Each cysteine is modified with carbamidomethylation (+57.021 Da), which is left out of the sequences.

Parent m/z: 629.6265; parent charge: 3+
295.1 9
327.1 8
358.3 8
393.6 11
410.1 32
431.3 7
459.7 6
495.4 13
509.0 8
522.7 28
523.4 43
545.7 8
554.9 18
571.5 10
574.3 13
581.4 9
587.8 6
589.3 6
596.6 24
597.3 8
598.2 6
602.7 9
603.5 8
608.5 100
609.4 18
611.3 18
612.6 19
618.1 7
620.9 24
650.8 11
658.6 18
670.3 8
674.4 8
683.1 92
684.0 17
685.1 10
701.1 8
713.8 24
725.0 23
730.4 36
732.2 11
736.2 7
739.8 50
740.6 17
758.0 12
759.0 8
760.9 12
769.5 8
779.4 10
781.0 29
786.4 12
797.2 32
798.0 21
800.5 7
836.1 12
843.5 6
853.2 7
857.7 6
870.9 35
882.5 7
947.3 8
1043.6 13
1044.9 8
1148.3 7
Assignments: 779.4 y(7)+; 683.1 y(13)++; 739.8 y(14)++ +L; 797.2 y(15)++ +D; 870.9 y(16)++ +F; 295.1 b(2)+ +M[Oxidation]F; 410.1 b(3)+ +D; 523.4 b(4)+ +L; 554.9 b(10)++; 730.4 y(14)-H2O++; 574.3 b(11)-H2O++
Best match: M[Oxidation]FDLN[Deamidated]GDGKLGLSEMSR [0.80]
Measured neutral mass: 1885.858 Da

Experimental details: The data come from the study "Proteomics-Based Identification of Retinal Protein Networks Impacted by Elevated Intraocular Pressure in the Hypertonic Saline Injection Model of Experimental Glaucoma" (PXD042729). Origin (species): Rattus norvegicus. The sample: strain: Brown Norway; material: retina; health: ocular hypertension; treatment: hypertonic saline episcleral vein injection; time: 3 weeks after ocular hypertension. enzyme=trypsin. Instrument = LTQ Orbitrap Velos. Fragment masses are of low resolution, good to about 0.5 m/z.